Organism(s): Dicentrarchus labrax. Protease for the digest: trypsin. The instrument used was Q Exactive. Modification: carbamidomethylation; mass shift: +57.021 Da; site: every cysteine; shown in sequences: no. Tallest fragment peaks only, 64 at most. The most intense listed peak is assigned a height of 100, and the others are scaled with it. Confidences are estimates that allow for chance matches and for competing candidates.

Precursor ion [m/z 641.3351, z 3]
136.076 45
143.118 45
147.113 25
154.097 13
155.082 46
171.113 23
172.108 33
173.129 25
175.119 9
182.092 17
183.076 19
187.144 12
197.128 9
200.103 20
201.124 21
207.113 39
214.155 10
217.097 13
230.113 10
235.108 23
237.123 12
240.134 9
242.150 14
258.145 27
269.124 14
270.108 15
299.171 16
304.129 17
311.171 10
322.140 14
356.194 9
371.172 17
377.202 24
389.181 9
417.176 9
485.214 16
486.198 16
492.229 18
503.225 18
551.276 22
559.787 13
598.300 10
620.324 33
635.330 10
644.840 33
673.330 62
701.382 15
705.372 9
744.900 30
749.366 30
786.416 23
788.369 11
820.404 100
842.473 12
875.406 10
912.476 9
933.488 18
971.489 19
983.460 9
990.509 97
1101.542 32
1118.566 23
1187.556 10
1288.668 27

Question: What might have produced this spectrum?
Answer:
  QASFSIGLQGIAEKDTEK (99%)

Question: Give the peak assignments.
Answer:
143.118: int. IG-CO
147.113: y1
171.113: int. IG
172.108: a2
173.129: int. SI-CO
182.092: b2-H2O
183.076: b2-NH3
200.103: b2
201.124: int. SI
207.113: int. SF-CO
214.155: int. LQ-CO
217.097: int. SF-H2O
235.108: int. SF
242.150: int. LQ
258.145: y2-H2O
269.124: b3-H2O
270.108: b3-NH3
299.171: int. GLQ
304.129: int. SFS-H2O
322.140: int. SFS
356.194: int. GLQG
377.202: y3
417.176: b4-NH3
492.229: y4
503.225: b5-H2O
551.276: y10-NH3++
559.787: y10++
620.324: y5
635.330: prec-H2O+++
644.840: y12++
673.330: b7-H2O
701.382: y13++
744.900: y14++
749.366: y6
786.416: b8-H2O
820.404: y7
933.488: y8
971.489: b10-H2O
990.509: y9
1101.542: y10-NH3
1118.566: y10
1288.668: y12